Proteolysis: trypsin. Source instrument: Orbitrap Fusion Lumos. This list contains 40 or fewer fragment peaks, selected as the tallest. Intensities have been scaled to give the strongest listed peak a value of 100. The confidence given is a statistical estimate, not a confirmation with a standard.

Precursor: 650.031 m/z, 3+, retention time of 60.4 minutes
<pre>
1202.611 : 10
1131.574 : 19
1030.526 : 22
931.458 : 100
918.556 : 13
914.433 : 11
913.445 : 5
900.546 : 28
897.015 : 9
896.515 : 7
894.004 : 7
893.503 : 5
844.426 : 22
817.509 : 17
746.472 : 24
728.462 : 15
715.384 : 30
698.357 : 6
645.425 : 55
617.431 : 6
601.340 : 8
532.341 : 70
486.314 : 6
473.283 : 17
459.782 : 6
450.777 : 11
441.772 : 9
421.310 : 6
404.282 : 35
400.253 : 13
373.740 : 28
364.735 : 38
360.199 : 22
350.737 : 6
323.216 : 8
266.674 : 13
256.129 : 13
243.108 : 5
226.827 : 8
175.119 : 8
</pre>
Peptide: (+304.21)-VQLTATVSENQLGQR
P(correct): 0.99
Monoisotopic mass: 1947.0710 Da
Backbone bonds with an ion: 13 of 14
Measured neutral mass: 1947.071 Da
Interpreted peaks:
- y1, 175.12
- int NQ, 243.11
- y3, 360.20
- b1, 404.28
- y4, 473.28
- b2, 532.34
- y5, 601.34
- a3, 617.43
- b3, 645.43
- y6-NH3, 698.36
- y6, 715.38
- b4-H2O, 728.46
- b4, 746.47
- b5, 817.51
- y7, 844.43
- b6-H2O, 900.55
- y8-H2O, 913.45
- y8-NH3, 914.43
- b6, 918.56
- y8, 931.46
- y9, 1030.53
- y10, 1131.57
- y11, 1202.61